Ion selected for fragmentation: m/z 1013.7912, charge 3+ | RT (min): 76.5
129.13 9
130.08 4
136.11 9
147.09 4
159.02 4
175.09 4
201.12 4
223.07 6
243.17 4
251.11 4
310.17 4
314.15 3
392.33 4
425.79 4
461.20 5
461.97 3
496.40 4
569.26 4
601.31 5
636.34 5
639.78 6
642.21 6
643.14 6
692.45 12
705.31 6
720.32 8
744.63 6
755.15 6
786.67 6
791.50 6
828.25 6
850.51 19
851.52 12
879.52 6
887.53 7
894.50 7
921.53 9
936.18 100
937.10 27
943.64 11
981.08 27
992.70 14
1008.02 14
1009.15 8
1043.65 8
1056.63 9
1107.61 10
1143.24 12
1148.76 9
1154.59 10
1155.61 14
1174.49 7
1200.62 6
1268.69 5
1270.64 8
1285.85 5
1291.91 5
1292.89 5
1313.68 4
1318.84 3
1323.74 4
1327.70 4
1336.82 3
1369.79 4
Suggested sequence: SYEDM[+15.9949]IGEEVPPDQYYWAPLAQHER (0.90)
Modifications: oxidation on M5 | Molecular formula: C136H191N33O45S | Theoretical neutral mass: 3038.3393 Da | Matched intensity: 42%
Fragment ions:
129.13 9 none
130.08 4 none
136.11 9 imm(Y)
147.09 4 none
159.02 4 imm(W)
175.09 4 y1
201.12 4 none
223.07 6 a2
243.17 4 none
251.11 4 b2
310.17 4 none
314.15 3 none
392.33 4 none
425.79 4 y7++
461.20 5 none
461.97 3 none
496.40 4 none
569.26 4 y4
601.31 5 none
636.34 5 none
639.78 6 none
642.21 6 b5
643.14 6 none
692.45 12 none
705.31 6 none
720.32 8 none
744.63 6 none
755.15 6 b6
786.67 6 none
791.50 6 none
828.25 6 none
850.51 19 y7
851.52 12 y7 isotope
879.52 6 none
887.53 7 none
894.50 7 none
921.53 9 y8
936.18 100 y15++
937.10 27 none
943.64 11 none
981.08 27 none
992.70 14 none
1008.02 14 precursor-H2O+++
1009.15 8 none
1043.65 8 none
1056.63 9 none
1107.61 10 y9
1143.24 12 y19++
1148.76 9 none
1154.59 10 none
1155.61 14 none
1174.49 7 none
1200.62 6 b20++
1268.69 5 none
1270.64 8 y10
1285.85 5 none
1291.91 5 none
1292.89 5 none
1313.68 4 none
1318.84 3 none
1323.74 4 none
1327.70 4 none
1336.82 3 none
1369.79 4 none

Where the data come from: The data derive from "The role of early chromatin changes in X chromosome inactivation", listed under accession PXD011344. Source organism: Mus musculus. Sample conditions: strain: TX1072 female embryonic stem cell line or derived clone; material: embryonic stem cell nuclear extract; extract: anti-FLAG immunoprecipitation, on-bead digest. Protein cleavage by trypsin. MS/MS on Orbitrap Fusion, fragmentation by HCD. The fragment scans are low resolution (about ±0.5 m/z).